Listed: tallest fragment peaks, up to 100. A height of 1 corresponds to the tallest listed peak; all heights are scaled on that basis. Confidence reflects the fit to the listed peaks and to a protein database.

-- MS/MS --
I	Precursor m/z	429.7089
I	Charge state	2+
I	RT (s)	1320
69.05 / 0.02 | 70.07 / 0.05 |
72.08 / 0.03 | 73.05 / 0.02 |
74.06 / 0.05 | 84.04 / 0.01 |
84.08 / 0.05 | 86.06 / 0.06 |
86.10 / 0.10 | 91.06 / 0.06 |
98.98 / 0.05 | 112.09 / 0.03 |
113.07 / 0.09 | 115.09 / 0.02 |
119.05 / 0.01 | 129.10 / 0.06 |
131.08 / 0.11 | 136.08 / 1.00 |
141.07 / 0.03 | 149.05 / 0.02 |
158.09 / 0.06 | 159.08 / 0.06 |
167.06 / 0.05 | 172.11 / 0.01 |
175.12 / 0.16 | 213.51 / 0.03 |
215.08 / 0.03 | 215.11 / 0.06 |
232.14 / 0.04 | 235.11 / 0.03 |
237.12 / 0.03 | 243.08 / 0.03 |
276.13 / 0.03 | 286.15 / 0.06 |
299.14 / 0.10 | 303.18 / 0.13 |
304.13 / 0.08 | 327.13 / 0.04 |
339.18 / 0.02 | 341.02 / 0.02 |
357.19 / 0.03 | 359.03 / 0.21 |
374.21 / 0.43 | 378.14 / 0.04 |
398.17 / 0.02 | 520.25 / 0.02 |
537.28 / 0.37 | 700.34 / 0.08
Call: GTYYAAGR (confidence 99%)
Elemental formula: C38H55N11O12
Error: +0.1 ppm
Explained intensity: 72%
Protein: Uncharacterized protein (DPMN_176532, A0A9D4E9N2)
Residues: 1342-1349
Organism: Dreissena polymorpha
Residues the ladder does not order: G1-T2
Assigned peaks: 136.08 -> immonium Y | 374.21 -> y4 | 537.28 -> y5 | 175.12 -> y1 | 303.18 -> y3 | 131.08 -> a2 | 299.14 -> int. YY-CO | 700.34 -> y6 | 304.13 -> b3-H2O | 159.08 -> b2 | 286.15 -> y3-NH3 | 215.11 -> y2-NH3 | 158.09 -> y1-NH3 | 74.06 -> immonium T | 232.14 -> y2 | 327.13 -> int. YY | 235.11 -> int. YA | 141.07 -> b2-H2O | 357.19 -> y4-NH3 | 112.09 -> immonium R-NH3 | 520.25 -> y5-NH3 | 398.17 -> int. YYA

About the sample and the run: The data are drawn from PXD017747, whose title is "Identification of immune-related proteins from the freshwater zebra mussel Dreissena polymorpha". The sample analysed here came from Dreissena polymorpha. Digest: trypsin. MS instrument: Q Exactive HF.